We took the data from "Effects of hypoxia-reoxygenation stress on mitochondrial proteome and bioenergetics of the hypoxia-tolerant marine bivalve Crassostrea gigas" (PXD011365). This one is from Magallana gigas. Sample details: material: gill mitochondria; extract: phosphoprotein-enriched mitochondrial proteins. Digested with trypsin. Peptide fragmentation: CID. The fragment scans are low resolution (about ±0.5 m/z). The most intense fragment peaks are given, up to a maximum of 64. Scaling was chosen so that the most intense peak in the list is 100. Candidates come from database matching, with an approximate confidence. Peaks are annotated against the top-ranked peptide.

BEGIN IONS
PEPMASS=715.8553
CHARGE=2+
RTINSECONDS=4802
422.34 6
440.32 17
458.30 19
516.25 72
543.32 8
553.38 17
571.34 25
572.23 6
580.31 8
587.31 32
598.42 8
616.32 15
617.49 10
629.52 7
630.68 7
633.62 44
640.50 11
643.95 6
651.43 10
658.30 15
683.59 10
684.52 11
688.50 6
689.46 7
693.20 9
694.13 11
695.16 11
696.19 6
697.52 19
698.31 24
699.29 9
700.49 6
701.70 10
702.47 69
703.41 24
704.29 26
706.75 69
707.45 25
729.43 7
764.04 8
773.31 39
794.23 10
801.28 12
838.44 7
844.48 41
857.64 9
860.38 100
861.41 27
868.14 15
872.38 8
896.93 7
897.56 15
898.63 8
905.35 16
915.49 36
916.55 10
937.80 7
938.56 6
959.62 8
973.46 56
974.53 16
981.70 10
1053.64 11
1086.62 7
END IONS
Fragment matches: 516.25 (y(4)); 587.31 (y(5) +A); 702.47 (y(6) +D); 773.31 (y(7) +A); 860.38 (y(8) +S); 973.46 (y(9) +I); 1086.62 (y(10) +L); 643.95 (y(12)++ +IS); 458.30 (b(5)); 571.34 (b(6) +I); 658.30 (b(7) +S); 729.43 (b(8) +A); 844.48 (b(9) +D); 915.49 (b(10) +A); 440.32 (b(5)-H2O); 553.38 (b(6)-H2O); 897.56 (b(10)-H2O); 543.32 (a(6)); 706.75 (precursor-H2O++); 572.23 (b(6) M+1); 703.41 (y(6) M+1); 861.41 (y(8) M+1); 898.63 (b(10)-H2O M+1); 916.55 (b(10) M+1); 974.53 (y(9) M+1)
Candidate: SGISLISADAPEDR, probability 0.90
Error: -6.2 ppm
Matched intensity: 62%
Bonds covered: 8 of 13
Protein match: Uncharacterized protein (A0A8W8HUI2)
Location: 41-54
Protein's organism: Magallana gigas
Precursor neutral mass: 1429.696 Da
Order not shown by the fragments: S1-G2, I3-S4, P11-R14